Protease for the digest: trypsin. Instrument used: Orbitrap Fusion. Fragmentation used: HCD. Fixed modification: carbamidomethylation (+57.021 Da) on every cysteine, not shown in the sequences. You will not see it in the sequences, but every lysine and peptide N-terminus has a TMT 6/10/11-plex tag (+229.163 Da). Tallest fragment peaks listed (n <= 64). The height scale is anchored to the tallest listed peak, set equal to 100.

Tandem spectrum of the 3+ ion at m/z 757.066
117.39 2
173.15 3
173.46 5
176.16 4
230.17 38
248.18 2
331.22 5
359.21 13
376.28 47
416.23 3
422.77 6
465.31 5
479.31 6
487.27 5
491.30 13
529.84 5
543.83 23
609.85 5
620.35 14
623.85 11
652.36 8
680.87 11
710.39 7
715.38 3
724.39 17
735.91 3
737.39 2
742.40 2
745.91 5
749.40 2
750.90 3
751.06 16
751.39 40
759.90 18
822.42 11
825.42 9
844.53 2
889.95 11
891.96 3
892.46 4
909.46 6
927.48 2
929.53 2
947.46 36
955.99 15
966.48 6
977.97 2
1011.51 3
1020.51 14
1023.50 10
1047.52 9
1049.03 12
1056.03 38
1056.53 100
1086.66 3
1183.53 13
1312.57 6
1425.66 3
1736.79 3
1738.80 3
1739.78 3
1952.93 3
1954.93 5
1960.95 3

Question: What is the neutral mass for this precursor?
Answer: First m/z − 1.00728, then × 3: 2268.176 Da.

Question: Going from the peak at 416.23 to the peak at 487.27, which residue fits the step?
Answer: The peaks are 71.04 apart, matching alanine (A) with residue mass 71.04.

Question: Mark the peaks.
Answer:
ion	m/z
cleaved tag	230.17
a1+	331.22
b1+	359.21
y1+	376.28
b2+	416.23
b4++	422.77
b5++	479.31
b3+	487.27
y2+	491.30
b6++	543.83
y3+	620.35
b7++	623.85
b8++	652.36
b9++	680.87
b10-H2O++	715.38
b10++	724.39
b11-H2O++	750.90
p-H2O+++	751.06
y4+	751.39
b11++	759.90
y5+	822.42
b12++	825.42
b4+	844.53
b13++	889.95
y12++	891.96
y12++ isotope	892.46
y6+	909.46
y13++	927.48
b14++	947.46
y14++	955.99
y7+	966.48
y8+	1023.50
b6+	1086.66
y9+	1183.53
y10+	1312.57
y11+	1425.66

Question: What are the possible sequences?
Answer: EGAKLECGGSAMEDK [near certain]

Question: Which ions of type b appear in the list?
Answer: b1, b2, b3, b4, b5, b6, b7, b8, b9, b10, b11, b12, b13 and b14.

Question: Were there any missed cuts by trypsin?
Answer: The chain stayed uncut after K4, which makes 1.